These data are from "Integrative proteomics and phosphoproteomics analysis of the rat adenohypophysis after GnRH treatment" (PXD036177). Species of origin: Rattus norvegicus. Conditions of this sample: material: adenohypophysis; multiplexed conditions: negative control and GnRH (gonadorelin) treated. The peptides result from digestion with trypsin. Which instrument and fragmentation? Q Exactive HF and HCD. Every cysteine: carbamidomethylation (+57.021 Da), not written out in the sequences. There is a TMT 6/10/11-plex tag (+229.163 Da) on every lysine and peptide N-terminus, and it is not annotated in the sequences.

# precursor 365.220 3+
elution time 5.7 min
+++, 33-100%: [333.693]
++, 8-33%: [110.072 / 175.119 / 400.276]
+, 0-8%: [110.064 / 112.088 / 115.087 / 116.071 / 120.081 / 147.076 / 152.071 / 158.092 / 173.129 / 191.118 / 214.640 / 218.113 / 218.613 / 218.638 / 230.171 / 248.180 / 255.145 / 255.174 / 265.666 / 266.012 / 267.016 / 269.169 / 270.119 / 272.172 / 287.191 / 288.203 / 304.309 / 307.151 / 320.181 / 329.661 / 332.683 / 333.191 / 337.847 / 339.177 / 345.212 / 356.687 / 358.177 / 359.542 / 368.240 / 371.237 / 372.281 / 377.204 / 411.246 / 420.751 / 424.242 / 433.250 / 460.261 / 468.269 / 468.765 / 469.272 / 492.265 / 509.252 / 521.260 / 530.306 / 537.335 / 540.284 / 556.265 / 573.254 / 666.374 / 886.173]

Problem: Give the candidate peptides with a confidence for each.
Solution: GIHERPR (confidence 99%)

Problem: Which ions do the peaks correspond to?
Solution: {"Imm-H": 110.072, "Imm-R-NH3": 112.088, "y1-NH3": 158.092, "y1": 175.119, "y3^2": 214.640, "tag ion": 230.171, "y2-NH3": 255.145, "b3^2": 269.169, "y2": 272.172, "b1": 287.191, "b4^2": 333.693, "y5-NH3^2": 339.177, "precursor-NH3^3": 359.542, "a2": 372.281, "b2": 400.276, "y3-NH3": 411.246, "b3": 537.335, "y4-NH3": 540.284, "b4": 666.374}